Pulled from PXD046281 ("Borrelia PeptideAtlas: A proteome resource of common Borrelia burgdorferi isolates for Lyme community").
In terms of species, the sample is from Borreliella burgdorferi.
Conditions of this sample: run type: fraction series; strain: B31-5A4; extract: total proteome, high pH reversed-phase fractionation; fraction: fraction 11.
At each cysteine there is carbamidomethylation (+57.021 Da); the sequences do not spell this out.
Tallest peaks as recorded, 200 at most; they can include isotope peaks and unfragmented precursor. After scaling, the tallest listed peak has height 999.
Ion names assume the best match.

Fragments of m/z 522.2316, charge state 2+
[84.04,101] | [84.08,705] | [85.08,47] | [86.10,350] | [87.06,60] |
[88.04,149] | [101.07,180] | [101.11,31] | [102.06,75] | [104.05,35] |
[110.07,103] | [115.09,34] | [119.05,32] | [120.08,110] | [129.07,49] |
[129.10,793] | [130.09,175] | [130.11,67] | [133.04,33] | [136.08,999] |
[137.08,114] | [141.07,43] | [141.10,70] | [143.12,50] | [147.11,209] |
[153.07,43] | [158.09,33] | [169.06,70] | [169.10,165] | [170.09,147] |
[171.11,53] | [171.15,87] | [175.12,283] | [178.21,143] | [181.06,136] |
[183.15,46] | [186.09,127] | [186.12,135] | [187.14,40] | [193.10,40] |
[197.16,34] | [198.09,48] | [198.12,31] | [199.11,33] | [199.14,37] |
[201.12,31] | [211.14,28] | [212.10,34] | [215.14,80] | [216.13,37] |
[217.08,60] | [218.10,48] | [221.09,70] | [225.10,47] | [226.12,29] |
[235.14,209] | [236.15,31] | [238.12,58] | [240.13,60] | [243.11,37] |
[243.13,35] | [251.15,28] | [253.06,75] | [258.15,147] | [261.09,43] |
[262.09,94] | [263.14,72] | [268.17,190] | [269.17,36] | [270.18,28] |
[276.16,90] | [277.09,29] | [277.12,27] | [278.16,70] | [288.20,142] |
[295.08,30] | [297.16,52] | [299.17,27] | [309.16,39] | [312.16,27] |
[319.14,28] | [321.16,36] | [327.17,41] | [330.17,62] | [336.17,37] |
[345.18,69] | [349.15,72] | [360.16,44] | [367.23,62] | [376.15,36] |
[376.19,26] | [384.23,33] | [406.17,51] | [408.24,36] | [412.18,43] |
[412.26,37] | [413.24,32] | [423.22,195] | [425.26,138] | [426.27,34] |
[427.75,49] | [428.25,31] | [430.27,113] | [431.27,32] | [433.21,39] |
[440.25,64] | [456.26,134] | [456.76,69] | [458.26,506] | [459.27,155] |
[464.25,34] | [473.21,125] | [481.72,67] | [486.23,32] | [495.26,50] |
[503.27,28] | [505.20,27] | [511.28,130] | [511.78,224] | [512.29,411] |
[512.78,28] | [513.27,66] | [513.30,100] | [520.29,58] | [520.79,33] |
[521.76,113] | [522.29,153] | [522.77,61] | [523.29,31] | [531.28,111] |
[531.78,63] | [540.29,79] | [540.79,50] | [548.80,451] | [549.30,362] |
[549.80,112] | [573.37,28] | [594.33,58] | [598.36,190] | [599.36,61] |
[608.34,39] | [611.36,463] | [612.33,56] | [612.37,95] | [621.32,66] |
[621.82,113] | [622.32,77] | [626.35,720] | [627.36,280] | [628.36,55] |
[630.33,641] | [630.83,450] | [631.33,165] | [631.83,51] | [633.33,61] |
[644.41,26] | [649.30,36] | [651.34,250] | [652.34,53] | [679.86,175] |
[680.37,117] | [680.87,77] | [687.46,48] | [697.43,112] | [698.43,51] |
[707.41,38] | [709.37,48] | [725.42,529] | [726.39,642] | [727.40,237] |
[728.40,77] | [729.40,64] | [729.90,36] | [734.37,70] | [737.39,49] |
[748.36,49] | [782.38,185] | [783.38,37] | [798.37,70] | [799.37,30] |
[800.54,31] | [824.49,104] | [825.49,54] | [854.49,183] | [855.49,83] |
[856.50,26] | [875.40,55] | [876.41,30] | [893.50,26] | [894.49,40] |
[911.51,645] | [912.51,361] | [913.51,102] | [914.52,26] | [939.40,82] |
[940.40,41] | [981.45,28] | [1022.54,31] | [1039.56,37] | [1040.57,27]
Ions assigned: no assignments
Proposed sequence: not identified
Neutral mass: 1042.449 Da